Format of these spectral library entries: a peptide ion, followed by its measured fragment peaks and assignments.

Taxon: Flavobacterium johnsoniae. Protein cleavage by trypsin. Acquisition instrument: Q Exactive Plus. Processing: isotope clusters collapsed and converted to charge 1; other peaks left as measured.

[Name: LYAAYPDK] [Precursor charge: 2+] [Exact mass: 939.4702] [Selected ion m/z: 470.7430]
m/z (Th)	Abund	ion
70.066	13	imm P
72.082	12
74.061	7
84.045	6
84.081	23	imm K-NH3
85.012	3
86.097	97	imm L/I
87.056	5
88.040	2	imm D
92.017	2
97.754	1
101.071	5
102.055	2
110.072	4
120.081	35
129.102	34	y1-H2O
130.086	9	y1-NH3
136.076	100	imm Y
138.091	2
143.118	4
145.098	1
147.113	23	y1
150.443	1
157.134	2
159.078	2
159.092	2
175.119	3
185.165	1
187.144	18
197.129	1
199.180	1
200.139	1
207.113	12	internal-YA-CO
213.088	4	internal-PD
215.139	2
226.019	1
226.119	2
231.098	3
235.108	4	internal-YA
242.484	1
243.994	2
249.160	61	a2
262.140	11	y2
277.155	14	b2
288.204	1
302.037	1
306.145	8	internal-YAA
317.669	1
324.656	1
333.180	4
341.182	4	y3-H2O
348.194	2	b3
359.192	83	y3
360.156	2
376.152	3	internal-YPD
407.022	2
414.207	1	y7++
433.150	1
434.225	7
441.215	1
504.245	2	y4-H2O
522.254	17	y4
523.747	2
547.311	3
587.794	2
593.297	10	y5
631.306	1
664.331	53	y6
816.438	5
826.384	1
827.397	13	y7
1060.505	4
Probability: 99%

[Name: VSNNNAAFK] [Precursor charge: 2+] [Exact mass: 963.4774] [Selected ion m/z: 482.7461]
m/z (Th)	Abund	ion
69.485	6
72.082	100	imm V
73.827	6
84.082	17	imm K-NH3
86.097	23
87.056	8	imm N
97.753	11
129.102	18	y1-H2O
131.390	6
147.113	20	y1
149.384	6
159.113	20	a2
163.132	6
178.053	17
187.107	7	b2
195.416	6
206.184	6
263.177	6
386.058	7
405.908	7
428.485	6
429.093	7
435.120	7
461.020	8
664.340	8	y6
694.370	8
778.382	15	y7
865.411	22	y8
Probability: 99%

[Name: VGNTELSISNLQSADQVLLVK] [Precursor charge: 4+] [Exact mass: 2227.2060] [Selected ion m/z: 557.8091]
m/z (Th)	Abund	ion
155.118	2
157.061	5
157.097	4	b2
159.077	7	internal-SA
173.129	22	internal-LS-CO
174.087	2	internal-SN-CO
181.061	4
183.113	6	internal-LS-H2O
184.072	4	internal-SN-H2O
185.055	3
185.165	6	internal-VL-CO
187.072	5	internal-AD
188.103	3	internal-NT-CO
198.087	7	internal-NT-H2O
199.072	3
199.180	3	internal-LL-CO
200.140	12	internal-NL-CO
201.124	17	internal-LS
202.083	42	internal-SN
213.087	3	internal-TE-H2O
213.159	9	internal-VL
216.098	11	internal-NT
227.176	8	internal-LL
228.134	8	internal-NL
231.097	7	internal-TE
242.114	8
242.150	8	internal-LQ
244.094	12	internal-DQ
246.182	31	y2
270.142	18
273.120	5	internal-GNT
274.103	5	internal-SAD
297.156	6	internal-ISN-H2O
312.153	4
315.166	34	internal-ISN
326.243	6	internal-VLL
327.131	6
343.161	10	internal-DQV
344.191	5	a4
354.176	7	b4-H2O
359.266	33	y3
372.187	9	b4
384.151	9
384.193	4
385.136	6
402.159	13
406.176	3
426.198	5
428.252	5	internal-ISNL
443.225	7	internal-SNLQ
455.225	4
456.250	4
465.208	5
472.351	54	y4
473.236	6	a5
483.219	22	b5-H2O
484.210	19	b5-NH3
501.231	37	b5
515.283	6
535.215	5
552.238	4
553.230	7
569.319	7
570.250	4
571.419	34	y5
596.305	15	b6-H2O
597.291	10	b6-NH3
611.331	2
612.265	6
614.317	23	b6
648.296	2
655.349	2
665.325	8
666.314	17
682.447	14	y6-NH3
683.332	49	b7-H2O
697.353	3
699.481	22	y6
701.346	7	b7
709.381	2
727.393	6
779.390	4
796.423	4	b8-H2O
797.423	6
814.506	68	y7
826.467	3
847.278	2
865.450	2
883.458	2	b9-H2O
885.547	25	y8
954.563	5	y9-H2O
955.553	4	y9-NH3
972.574	100	y9
998.482	5	b10-NH3
1016.501	3
1082.627	16	y10-H2O
1083.611	23	y10-NH3
1100.637	17	y10
1111.566	4	b11-NH3
1997.442	3
Probability: 99%